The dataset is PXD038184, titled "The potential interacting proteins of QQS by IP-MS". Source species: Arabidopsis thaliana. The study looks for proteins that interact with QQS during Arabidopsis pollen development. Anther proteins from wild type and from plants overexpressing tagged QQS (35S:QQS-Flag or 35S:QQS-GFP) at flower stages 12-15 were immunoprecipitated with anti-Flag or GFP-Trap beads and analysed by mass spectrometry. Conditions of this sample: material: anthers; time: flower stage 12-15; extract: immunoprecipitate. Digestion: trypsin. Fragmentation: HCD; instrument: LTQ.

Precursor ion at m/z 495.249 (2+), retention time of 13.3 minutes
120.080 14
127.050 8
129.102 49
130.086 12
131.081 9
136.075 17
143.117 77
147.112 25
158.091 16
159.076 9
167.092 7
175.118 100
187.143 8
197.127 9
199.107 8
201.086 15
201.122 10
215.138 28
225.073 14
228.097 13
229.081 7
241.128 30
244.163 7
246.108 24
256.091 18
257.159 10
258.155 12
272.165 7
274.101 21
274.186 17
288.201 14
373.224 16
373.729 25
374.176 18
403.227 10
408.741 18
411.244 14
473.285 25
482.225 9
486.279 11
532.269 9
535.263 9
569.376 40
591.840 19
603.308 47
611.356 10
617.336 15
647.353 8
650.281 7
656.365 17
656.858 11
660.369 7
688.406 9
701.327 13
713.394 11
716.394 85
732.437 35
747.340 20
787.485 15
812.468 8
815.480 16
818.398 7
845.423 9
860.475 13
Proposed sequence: [Carbamidomethyl]-SEIAEEVR - moderate, 80%; else SE[Carbamidomethyl]IAEEVR - very weak, 5%
Peak labels (first sequence): y1 (175.118); y2 (274.186); y3 (403.227); y4 (532.269); y5 (603.308); y6 (716.394); y7 (845.423); b2 (274.101); y1-NH3 (158.091); y2-NH3 (257.159); b2-H2O (256.091); a2 (246.108)